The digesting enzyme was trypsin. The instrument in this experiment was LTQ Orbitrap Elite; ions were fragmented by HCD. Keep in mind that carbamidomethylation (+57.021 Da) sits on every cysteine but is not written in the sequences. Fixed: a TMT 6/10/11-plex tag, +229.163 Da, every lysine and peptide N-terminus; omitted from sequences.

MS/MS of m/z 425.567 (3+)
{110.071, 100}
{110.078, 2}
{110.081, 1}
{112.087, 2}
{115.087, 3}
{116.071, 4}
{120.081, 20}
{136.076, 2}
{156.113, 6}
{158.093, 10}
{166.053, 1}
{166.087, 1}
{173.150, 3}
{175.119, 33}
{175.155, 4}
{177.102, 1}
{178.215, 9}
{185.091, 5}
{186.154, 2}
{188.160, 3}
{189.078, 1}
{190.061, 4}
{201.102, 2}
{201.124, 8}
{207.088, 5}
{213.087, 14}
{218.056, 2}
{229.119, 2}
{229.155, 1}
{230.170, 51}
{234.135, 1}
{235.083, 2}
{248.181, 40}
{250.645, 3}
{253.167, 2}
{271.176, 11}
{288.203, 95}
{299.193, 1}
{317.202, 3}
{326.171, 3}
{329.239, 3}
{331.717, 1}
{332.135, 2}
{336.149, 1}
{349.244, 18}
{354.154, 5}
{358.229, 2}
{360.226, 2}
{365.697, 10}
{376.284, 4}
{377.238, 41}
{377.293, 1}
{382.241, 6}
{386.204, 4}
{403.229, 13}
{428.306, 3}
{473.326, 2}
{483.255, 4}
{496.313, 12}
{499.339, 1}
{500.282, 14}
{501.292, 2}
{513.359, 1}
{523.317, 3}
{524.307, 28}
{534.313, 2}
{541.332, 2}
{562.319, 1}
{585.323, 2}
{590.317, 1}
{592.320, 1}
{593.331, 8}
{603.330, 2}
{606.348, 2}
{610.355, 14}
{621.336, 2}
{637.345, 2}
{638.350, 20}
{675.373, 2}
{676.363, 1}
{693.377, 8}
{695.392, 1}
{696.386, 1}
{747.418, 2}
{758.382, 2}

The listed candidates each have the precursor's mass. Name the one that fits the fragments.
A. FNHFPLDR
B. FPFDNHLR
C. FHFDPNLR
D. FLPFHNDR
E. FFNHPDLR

E

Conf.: 0.99
Assigned peaks:
175.119,y1
288.203,y2
403.229,y3
500.282,y4
250.645,y4(2+)
637.345,y5
377.238,b1
524.307,b2
638.350,b3
158.093,y1-NH3
271.176,y2-NH3
386.204,y3-NH3
483.255,y4-NH3
758.382,b4-NH3
349.244,a1
496.313,a2
610.355,a3
185.091,PD-CO internal
201.124,DL-CO internal
213.087,PD internal
229.119,DL internal
326.171,PDL internal
110.071,Imm-H
112.087,Imm-R-NH3
120.081,Imm-F
230.170,cleaved tag